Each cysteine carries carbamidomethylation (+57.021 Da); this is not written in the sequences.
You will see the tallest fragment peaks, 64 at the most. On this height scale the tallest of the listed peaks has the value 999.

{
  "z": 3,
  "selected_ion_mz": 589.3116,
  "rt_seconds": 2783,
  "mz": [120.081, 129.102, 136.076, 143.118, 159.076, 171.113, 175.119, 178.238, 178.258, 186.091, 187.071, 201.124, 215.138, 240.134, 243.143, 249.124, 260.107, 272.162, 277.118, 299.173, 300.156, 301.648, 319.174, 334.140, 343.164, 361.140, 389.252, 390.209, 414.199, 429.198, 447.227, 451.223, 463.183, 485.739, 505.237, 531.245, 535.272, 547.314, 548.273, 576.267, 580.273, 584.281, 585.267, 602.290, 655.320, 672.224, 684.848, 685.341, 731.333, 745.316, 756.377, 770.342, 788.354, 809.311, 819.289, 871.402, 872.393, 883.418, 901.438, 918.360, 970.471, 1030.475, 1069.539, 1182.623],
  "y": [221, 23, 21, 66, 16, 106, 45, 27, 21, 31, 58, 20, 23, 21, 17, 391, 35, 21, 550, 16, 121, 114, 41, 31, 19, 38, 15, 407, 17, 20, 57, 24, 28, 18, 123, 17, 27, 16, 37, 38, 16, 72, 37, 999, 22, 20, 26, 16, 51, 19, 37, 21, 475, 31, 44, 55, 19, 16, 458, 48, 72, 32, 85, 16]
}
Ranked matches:
  VAAGVDAIVVDTAHGQSR (prob. 50%)
  VAAGVDALVVDTAHGQSR (prob. 50%)
These differ only by I and L, which have the same mass.
Neutral mass: 1764.913 Da
Interpreted peaks, taking the likeliest candidate: a2 = 143.118 | b2 = 171.113 | y1 = 175.119 | b4 = 299.173 | internal-DAI = 300.156 | internal-AGVD = 343.164 | y3 = 390.209 | y4 = 447.227 | y9 2+ = 485.739 | y10 2+ = 535.272 | y13 2+ = 684.848 | y7 = 756.377 | y8 = 871.402 | y9 = 970.471 | y10 = 1069.539

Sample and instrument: Biological source: Moorella thermoacetica ATCC 39073. The sample: strain: ATCC 39073. Cleavage enzyme: trypsin. Peptides were fragmented with HCD and the spectra were recorded on Orbitrap Fusion Lumos.